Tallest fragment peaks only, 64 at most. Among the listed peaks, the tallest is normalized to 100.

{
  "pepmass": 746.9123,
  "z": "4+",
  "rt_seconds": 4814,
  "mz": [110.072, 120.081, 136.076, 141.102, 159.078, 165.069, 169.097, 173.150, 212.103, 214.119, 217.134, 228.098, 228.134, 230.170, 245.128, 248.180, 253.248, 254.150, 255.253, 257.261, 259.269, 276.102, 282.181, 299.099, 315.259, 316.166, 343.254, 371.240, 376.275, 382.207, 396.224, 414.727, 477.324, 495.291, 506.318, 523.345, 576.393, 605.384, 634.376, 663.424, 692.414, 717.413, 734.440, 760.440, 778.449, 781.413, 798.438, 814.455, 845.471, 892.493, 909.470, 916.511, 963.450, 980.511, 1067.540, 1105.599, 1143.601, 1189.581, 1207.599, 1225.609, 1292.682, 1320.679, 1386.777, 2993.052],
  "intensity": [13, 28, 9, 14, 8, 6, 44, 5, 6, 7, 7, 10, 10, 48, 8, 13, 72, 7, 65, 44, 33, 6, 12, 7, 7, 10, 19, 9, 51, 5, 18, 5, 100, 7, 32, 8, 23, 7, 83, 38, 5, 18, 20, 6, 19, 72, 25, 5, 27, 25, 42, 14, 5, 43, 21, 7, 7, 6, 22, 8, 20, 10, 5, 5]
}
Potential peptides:
- (tmt)-LYQM(ox)QASGTLLFPAINVNDSVTK(tmt), high
Monoisotopic mass: 2983.6094 Da
Matched intensity: 69%
Cleavages seen: 16 of 22
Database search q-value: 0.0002
Order not fixed by the main ion series: G8-T9, L10-F12, P13-I15, N16-V17
Fragment annotation: y1 376.275; y2 477.324; y3 576.393; y4 663.424; y5 778.449; y6 892.493; y8 1105.599; y11 1386.777; b1 343.254; b2 506.318; b3 634.376; b4 781.413; b5 909.470; b6 980.511; b7 1067.540; b9 1225.609; y5-H2O 760.440; b4-CH4SO 717.413; b5-CH4SO 845.471; b6-CH4SO 916.511; b9-H2O 1207.599; b10-H2O 1320.679; a1 315.259; PA-CO internal 141.102; AS internal 159.078; PA internal 169.097; NV internal 214.119; FP-CO internal 217.134; IN internal 228.134; FP internal 245.128; QM(ox) internal 276.102; PAI internal 282.181; FPA internal 316.166; PAIN internal 396.224; PAINV internal 495.291; Imm-F 120.081; Imm-Y 136.076; intact tag 230.170

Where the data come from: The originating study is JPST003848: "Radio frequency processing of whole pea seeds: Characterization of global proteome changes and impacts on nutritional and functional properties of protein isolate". Sample organism: Lathyrus oleraceus subsp. oleraceus. The sample: material: seed protein isolate. Peptides were produced with trypsin as the protease. Acquired on Q Exactive.